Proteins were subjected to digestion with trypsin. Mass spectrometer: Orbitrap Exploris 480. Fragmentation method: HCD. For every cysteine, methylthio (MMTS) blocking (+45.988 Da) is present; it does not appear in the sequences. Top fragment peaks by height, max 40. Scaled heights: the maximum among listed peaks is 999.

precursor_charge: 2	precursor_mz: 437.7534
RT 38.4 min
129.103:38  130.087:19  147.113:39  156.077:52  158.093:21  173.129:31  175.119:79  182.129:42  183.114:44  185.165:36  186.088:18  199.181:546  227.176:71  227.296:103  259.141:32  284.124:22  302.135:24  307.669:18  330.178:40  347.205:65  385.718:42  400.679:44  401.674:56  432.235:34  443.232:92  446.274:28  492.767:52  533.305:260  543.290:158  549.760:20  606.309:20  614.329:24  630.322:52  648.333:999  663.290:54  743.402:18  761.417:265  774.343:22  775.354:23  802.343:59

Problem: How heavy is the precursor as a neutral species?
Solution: 873.492 Da, obtained as 2 × (m/z − 1.00728).

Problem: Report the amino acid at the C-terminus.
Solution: Arginine (R)

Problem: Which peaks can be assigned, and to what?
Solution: 158.093 is y1-NH3, 175.119 is y1, 199.181 is a2, 227.176 is b2, 259.141 is y2-NH3, 284.124 is internal-DSV-H2O, 302.135 is internal-DSV, 330.178 is y3-NH3, 347.205 is y3, 446.274 is y4, 533.305 is y5, 630.322 is y6-H2O, 648.333 is y6, 743.402 is y7-H2O, 761.417 is y7

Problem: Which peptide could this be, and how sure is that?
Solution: IIDSVATR, probability 99%

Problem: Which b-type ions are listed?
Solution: b2.